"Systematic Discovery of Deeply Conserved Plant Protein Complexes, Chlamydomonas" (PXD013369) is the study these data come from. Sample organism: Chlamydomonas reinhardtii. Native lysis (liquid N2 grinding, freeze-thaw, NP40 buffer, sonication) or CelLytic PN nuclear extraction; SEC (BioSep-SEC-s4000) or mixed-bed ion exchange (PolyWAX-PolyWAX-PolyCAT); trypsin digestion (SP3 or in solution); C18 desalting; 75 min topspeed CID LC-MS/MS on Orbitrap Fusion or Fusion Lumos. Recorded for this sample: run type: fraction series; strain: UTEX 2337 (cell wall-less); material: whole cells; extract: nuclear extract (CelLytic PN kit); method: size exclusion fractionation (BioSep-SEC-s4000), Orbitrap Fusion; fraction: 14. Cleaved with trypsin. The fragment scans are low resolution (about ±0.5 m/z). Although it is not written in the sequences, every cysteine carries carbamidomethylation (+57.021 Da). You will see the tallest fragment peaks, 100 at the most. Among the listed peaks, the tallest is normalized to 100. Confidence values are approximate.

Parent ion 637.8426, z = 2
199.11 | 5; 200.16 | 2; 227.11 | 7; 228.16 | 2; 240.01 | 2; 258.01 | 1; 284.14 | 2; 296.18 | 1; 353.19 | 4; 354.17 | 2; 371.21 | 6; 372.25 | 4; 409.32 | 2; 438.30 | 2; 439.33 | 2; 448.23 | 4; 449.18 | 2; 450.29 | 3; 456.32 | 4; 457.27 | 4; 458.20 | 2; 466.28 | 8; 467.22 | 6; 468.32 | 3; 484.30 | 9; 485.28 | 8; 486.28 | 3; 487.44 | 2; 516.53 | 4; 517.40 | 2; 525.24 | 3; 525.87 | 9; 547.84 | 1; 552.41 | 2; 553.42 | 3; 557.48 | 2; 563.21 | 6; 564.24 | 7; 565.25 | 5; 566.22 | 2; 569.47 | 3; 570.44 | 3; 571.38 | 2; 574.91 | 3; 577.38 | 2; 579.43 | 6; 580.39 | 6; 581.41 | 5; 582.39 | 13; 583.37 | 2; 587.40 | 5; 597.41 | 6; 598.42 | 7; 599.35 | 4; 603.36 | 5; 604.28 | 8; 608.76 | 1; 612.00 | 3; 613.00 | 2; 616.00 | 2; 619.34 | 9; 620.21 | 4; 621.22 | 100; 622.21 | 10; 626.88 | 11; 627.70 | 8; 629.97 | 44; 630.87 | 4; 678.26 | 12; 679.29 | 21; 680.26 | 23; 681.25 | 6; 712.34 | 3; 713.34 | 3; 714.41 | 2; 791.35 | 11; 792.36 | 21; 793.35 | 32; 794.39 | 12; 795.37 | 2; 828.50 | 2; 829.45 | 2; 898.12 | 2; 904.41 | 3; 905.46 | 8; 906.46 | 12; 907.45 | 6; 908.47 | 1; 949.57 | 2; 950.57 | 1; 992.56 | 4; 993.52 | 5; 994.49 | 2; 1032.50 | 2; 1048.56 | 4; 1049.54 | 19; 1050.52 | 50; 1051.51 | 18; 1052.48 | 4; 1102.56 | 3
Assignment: LLGSLLDDCLR
Reliability: 0.90
Alternatives: none
Molecular formula: C54H95N15O18S; Explained intensity: 13%; Bonds covered: 6 of 10; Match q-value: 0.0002
Peak labels: 199.11 [a2], 227.11 [b2], 353.19 [b4-H2O], 371.21 [b4], 448.23 [y3], 466.28 [b5-H2O], 484.30 [b5], 563.21 [y4], 579.43 [b6-H2O], 597.41 [b6], 678.26 [y5], 712.34 [b7], 791.35 [y6], 904.41 [y7], 1048.56 [y9]